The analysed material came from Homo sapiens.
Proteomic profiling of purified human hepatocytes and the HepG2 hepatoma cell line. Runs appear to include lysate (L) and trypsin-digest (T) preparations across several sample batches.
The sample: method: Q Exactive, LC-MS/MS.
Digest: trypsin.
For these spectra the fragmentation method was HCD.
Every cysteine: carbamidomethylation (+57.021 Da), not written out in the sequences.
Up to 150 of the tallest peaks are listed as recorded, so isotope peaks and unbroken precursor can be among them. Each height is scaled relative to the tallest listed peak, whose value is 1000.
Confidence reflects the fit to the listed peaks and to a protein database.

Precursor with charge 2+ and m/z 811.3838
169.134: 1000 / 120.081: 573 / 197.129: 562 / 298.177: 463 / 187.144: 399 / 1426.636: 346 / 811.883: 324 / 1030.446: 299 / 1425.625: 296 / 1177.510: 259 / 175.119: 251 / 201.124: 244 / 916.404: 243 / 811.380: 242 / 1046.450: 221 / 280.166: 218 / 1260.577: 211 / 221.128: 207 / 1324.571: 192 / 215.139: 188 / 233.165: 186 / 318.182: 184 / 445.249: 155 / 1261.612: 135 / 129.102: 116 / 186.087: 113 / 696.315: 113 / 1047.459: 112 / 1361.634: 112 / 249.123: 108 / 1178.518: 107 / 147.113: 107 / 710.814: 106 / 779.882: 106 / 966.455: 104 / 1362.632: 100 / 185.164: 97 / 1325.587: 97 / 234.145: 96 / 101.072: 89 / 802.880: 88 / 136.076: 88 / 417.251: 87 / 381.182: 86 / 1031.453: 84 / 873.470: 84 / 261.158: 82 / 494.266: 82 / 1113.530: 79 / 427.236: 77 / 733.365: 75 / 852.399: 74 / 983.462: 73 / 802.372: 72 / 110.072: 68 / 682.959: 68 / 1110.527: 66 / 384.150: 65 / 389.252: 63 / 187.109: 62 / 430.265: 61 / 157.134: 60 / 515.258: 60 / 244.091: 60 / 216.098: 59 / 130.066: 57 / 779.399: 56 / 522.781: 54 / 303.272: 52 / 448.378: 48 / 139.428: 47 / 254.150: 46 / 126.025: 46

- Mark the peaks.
  y1 +K (147.11), y2 +S (234.15), y3 +M(+15.99) (381.18), y4 +L (494.27), y6 +SD (696.32), y8 +GY (916.40), y9 +N (1030.45), y10 +F (1177.51), y11 +F (1324.57), y12 +T (1425.63), b2 +PV (197.13), b3 +T (298.18), b4 +F (445.25), y1-H2O (129.10), y4-CH4SO (430.27), y9-CH4SO (966.46), y12-CH4SO (1361.63), b3-H2O (280.17), b4-H2O (427.24), a2 (169.13), a4 (417.25), parent-H2O(2+) (802.37), parent-NH3(2+) (802.88), parent(2+) (811.38), int VT (201.12), int TF-CO (221.13), int TF (249.12), imm(F) (120.08), imm(Y) (136.08), parent(2+)+i (811.88), y9+i (1031.45), y10+i (1178.52), y12-CH4SO+i (1362.63), y12+i (1426.64)

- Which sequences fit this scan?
  PVTFFNGYSDLM(+15.99)SK
Estimated confidence: 0.99

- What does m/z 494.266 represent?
  The peak at m/z 494.266 belongs to y4, i.e. the last 4 residues (LMSK), charge 1+.

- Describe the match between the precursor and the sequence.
  By calculation the m/z is 811.3820, which means an error of +2.3 ppm.

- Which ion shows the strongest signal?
  It is a2 at m/z 169.134: the first 2 residues (PV), charge 1+, minus CO.

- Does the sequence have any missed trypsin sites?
  No, none.